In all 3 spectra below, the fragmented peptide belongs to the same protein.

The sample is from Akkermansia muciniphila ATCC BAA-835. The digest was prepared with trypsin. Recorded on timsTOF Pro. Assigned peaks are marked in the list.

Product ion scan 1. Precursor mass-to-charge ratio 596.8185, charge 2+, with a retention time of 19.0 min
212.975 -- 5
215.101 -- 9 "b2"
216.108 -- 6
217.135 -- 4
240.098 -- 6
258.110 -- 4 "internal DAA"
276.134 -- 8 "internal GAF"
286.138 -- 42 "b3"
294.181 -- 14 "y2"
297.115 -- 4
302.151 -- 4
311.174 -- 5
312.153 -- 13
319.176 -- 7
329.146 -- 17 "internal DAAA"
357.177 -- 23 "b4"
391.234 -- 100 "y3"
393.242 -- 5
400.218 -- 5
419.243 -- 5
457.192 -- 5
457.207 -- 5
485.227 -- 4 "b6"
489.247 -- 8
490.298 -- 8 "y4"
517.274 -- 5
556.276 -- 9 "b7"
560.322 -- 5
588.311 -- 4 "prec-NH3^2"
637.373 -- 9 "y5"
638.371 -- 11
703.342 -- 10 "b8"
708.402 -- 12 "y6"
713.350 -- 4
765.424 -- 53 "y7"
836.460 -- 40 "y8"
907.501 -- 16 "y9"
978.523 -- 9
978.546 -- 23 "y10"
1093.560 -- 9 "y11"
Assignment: VDAAAGAFVPFK
How sure: 99%

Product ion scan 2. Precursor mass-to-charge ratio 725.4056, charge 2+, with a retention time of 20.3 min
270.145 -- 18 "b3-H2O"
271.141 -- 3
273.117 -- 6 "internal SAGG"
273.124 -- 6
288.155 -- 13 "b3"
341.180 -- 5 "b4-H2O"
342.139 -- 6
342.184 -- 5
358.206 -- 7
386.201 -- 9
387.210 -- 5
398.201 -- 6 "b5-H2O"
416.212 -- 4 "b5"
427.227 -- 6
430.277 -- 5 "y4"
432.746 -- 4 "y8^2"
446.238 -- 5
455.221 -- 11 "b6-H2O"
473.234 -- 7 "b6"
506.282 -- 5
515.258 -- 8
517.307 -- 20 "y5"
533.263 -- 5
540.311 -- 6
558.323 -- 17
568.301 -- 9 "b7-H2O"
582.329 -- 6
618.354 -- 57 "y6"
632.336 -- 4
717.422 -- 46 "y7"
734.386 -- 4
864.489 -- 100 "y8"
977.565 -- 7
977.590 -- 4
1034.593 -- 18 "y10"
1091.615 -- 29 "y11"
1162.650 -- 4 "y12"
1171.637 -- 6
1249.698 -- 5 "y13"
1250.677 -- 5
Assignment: SISAGGIFVTSAIAR
How sure: 99%

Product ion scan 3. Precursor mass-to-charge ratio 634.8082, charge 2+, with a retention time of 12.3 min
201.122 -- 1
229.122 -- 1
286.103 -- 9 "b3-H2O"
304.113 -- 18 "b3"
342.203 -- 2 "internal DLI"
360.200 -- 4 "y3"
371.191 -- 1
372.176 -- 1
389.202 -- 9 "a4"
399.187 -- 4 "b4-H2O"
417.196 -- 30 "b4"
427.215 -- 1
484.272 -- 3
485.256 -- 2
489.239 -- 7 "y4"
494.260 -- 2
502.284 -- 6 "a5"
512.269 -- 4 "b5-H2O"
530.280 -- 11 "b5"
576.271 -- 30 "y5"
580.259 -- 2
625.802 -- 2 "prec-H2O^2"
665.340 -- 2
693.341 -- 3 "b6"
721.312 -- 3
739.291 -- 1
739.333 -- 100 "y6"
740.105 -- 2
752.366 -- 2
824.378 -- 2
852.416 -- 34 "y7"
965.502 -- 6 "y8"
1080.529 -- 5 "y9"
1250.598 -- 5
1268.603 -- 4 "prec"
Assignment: STDLIYSEQGR
How sure: 99%

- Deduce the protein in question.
  Cell division protein FtsA (Amuc_1101, B2UR42).

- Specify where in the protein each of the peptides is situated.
  STDLIYSEQGR (171-181), SISAGGIFVTSAIAR (186-200), VDAAAGAFVPFK (568-579).

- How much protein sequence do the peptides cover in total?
  They account for 38 of the protein's 594 residues (6%).